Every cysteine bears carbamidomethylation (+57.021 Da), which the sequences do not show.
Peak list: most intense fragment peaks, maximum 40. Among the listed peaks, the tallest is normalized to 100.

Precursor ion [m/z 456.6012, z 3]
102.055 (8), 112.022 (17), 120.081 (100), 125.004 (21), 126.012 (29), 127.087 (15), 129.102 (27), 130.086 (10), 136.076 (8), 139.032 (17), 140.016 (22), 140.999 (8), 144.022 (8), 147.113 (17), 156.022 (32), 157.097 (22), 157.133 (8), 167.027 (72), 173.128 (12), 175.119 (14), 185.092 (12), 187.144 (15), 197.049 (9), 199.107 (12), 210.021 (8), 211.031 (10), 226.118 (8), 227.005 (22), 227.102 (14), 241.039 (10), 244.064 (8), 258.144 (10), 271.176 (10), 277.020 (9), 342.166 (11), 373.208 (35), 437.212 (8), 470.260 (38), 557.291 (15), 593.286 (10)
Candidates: {"VK(+43.01)GGLSIISPPEK": 0.35, "other": 0.65}
Measured neutral mass: 1366.782 Da
Ions assigned: 147.113 (y1+), 373.208 (y3+), 470.260 (y4+), 557.291 (y5+), 271.176 (b2+), 129.102 (y1-H2O+), 130.086 (y1-NH3+), 258.144 (y2-H2O+), 127.087 (b2-H2O++), 102.055 (immonium E)

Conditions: Protein cleavage by trypsin. Fragmentation = HCD.